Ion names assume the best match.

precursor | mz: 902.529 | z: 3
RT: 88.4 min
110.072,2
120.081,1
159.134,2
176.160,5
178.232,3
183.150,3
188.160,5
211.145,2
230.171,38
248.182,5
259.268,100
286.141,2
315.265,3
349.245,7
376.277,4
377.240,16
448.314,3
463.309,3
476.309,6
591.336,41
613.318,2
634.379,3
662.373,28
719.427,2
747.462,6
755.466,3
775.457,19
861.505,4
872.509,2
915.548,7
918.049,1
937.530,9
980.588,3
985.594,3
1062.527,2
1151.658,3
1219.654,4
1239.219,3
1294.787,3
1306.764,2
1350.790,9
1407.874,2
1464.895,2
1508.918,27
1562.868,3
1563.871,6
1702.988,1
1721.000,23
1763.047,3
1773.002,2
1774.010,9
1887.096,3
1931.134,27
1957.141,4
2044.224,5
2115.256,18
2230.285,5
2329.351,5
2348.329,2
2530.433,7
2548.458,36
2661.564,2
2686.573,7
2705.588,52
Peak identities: nothing assigned
Sequence: unassigned
Neutral mass: 2704.565 Da

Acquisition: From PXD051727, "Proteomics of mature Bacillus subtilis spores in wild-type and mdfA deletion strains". The analysed material came from Bacillus subtilis PY79. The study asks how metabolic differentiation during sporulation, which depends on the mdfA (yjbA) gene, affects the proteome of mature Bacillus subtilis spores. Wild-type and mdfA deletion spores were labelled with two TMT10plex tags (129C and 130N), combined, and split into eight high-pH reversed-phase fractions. Experimental condition: strain: PY79; material: mature spores; extract: high pH reversed-phase peptide fraction; fraction: 7. Proteolysis was carried out with trypsin. Instrument for these spectra: Orbitrap Fusion.